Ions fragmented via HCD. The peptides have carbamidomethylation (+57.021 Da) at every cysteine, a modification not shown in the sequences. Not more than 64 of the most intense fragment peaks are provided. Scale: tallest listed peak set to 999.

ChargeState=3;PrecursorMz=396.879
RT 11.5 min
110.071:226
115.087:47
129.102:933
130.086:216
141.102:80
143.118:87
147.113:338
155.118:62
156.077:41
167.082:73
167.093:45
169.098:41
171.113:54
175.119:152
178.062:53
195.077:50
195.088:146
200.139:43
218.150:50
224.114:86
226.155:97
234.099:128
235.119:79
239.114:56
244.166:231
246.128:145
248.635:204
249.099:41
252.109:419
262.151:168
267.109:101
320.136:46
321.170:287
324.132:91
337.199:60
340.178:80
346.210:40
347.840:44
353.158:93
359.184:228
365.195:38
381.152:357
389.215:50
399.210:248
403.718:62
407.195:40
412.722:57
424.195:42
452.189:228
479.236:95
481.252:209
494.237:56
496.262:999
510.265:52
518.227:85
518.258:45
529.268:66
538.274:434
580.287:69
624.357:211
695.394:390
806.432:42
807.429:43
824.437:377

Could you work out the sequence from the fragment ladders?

Since the precursor at m/z 396.879 has charge 3+, its neutral mass is 1187.615 Da.

Reading from the C-terminal end, the y series starts at water plus a proton (19.018):
y1 175.119: +156.101 = R
y2 262.151: +87.032 = S
y3 399.210: +137.059 = H
y4 496.262: +97.052 = P
y5 624.357: +128.095 = K
y6 695.394: +71.037 = A
y7 824.437: +129.043 = E
From the final y ion to the full peptide (MH+): 364.19 = an unread stretch

b series, N-terminal end first, starting from the mass of a proton (1.007):
b2 171.113: +170.106 = possibly A + V, or G + L/I
b4 365.195: +194.082 = possibly G + H
b5 494.237: +129.042 = E

From these steps alone: <170.106><194.082>EAKPHSR.

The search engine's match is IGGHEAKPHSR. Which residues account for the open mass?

- IG: calculated 170.106, observed 170.106
- GH: calculated 194.080, observed 194.082
Total: 1187.616 Da calculated, 1187.615 Da from the precursor.

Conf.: 99%
Annotation: y1 at 175.119, y2 at 262.151, y3 at 399.210, y4 at 496.262, y4 2+ at 248.635, y5 at 624.357, y6 at 695.394, y7 at 824.437, y7 2+ at 412.722, y8 2+ at 481.252, y8 3+ at 321.170, y9 3+ at 340.178, y10 2+ at 538.274, y10 3+ at 359.184, b2 at 171.113, b4 at 365.195, b5 at 494.237, y4-NH3 at 479.236, y7-H2O at 806.432, y7-H2O 2+ at 403.718, y10-H2O 2+ at 529.268, a2 at 143.118, a3 at 200.139, a4 at 337.199, internal GH-CO at 167.093, internal GH at 195.088, internal KP at 226.155, internal PH at 235.119, internal HE-CO at 239.114, internal HE-H2O at 249.099, internal GGH at 252.109, internal HE at 267.109, internal GHE at 324.132, internal GGHE at 381.152, immonium H at 110.071, y7-H2O isotope at 807.429